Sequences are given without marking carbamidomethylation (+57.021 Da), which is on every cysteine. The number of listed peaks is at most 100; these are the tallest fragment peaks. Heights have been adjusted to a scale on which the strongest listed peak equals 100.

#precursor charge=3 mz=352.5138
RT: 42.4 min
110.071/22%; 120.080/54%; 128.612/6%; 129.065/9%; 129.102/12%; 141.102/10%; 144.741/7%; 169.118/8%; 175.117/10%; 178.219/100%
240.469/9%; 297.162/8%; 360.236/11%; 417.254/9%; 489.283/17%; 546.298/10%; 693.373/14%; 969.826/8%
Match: TNFFEK(gg)R - 99%
Modifications: a diglycine remnant of ubiquitin on K6; Calculated monoisotopic mass: 1054.5196 Da; Mass error: -0.0 ppm; Share of listed intensity explained: 30%; Backbone bonds with an ion: 4 of 6; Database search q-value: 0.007; Order taken from the database: T1-F3
Labelled peaks:
y1: 175.117
y2: 417.254
y3: 546.298
y4: 693.373
F immonium: 120.080

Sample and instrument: The sample is from Homo sapiens. The sample: strain: HEK293T; material: cells; genotype: mysterin RING finger and RZ finger mutant (H4014N/H4509A) overexpression; extract: K-ε-GG ubiquitin remnant peptide enrichment. Proteolysis was carried out with trypsin. These are HCD spectra acquired on Orbitrap Fusion Lumos.